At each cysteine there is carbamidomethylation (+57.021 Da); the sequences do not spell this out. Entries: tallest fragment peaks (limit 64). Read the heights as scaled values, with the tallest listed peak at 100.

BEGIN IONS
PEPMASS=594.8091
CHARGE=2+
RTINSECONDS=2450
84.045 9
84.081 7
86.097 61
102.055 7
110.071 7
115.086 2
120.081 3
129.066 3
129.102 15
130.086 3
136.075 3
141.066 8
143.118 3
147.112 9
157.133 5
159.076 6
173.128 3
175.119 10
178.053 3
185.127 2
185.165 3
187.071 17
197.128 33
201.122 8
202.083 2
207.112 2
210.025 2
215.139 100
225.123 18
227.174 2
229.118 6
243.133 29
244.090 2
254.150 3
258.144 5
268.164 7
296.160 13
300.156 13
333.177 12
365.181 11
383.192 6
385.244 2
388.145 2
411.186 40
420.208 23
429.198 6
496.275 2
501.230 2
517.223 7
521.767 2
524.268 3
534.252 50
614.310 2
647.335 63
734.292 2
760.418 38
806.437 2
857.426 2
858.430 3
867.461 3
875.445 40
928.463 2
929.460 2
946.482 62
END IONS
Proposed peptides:
#1 ELADLLNSGEK (confident)
Precursor error: +0.2 ppm; Intensity explained: 83%; Backbone bonds with an ion: 8 of 10; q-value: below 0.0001; From protein: Pyruvate dehydrogenase (RAM_23065, A0A9R0U9W6); Protein positions: 189-199; Species: Amycolatopsis mediterranei
Peak labels:
147.112  y1
333.177  y3
420.208  y4
534.252  y5
647.335  y6
760.418  y7
875.445  y8
946.482  y9
243.133  b2
429.198  b4
129.102  y1-H2O
130.086  y1-NH3
258.144  y2-H2O
517.223  y5-NH3
929.460  y9-NH3
225.123  b2-H2O
296.160  b3-H2O
411.186  b4-H2O
524.268  b5-H2O
102.055  a1
215.139  a2
157.133  internal LA-CO
159.076  internal AD-CO
185.127  internal LA
187.071  internal AD
201.122  internal DL-CO
202.083  internal NS
227.174  internal LL
229.118  internal DL
300.156  internal LAD
388.145  internal NSGE
84.045  imm E-H2O
84.081  imm K-NH3
86.097  imm L/I

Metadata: The sample originates from Amycolatopsis mediterranei S699. Cells lysed in SDS/DTT buffer with heat-freeze cycles and bead beating, acetone/TCA precipitation, trypsin digestion (in-solution or in-gel), nanoLC C18 reversed-phase with data-dependent MS/MS on an Orbitrap. Recorded for this sample: material: cells. Cleavage enzyme: trypsin. Source instrument: Q Exactive.